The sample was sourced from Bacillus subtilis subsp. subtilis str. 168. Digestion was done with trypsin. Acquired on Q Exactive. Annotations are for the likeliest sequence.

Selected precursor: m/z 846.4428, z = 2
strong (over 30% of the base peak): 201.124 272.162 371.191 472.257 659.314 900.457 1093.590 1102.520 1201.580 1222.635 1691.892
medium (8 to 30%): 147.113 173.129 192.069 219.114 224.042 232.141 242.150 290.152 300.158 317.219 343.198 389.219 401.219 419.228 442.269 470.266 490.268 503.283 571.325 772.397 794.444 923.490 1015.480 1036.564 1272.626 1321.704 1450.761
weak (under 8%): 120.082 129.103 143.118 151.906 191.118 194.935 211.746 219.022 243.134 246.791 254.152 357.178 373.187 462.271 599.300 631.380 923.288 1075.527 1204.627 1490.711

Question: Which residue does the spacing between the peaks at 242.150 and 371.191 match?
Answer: The two peaks differ by 129.041; this matches glutamate (E), residue mass 129.043.

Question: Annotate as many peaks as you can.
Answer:
| m/z | ion |
|---|---|
| 147.113 | y1 +K |
| 317.219 | y3 +GI |
| 503.283 | y5 +GE |
| 631.380 | y6 +K |
| 794.444 | y7 +Y |
| 923.490 | y8 +E |
| 1036.564 | y9 +I |
| 1093.590 | y10 +G |
| 1222.635 | y11 +E |
| 1321.704 | y12 +V |
| 1450.761 | y13 +E |
| 242.150 | b3 +AGI |
| 371.191 | b4 +E |
| 470.266 | b5 +V |
| 599.300 | b6 +E |
| 129.103 | y1-H2O |
| 1204.627 | y11-H2O |
| 343.198 | a4 |
| 442.269 | a5 |
| 1691.892 | parent |
| 300.158 | internal-GIE |
| 357.178 | internal-GEGI |

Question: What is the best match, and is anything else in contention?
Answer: AGIEVEGIEYKGEGIK (0.99)

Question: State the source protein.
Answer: Phenylalanine--tRNA ligase beta subunit (pheT, P17922), residues 29 to 44.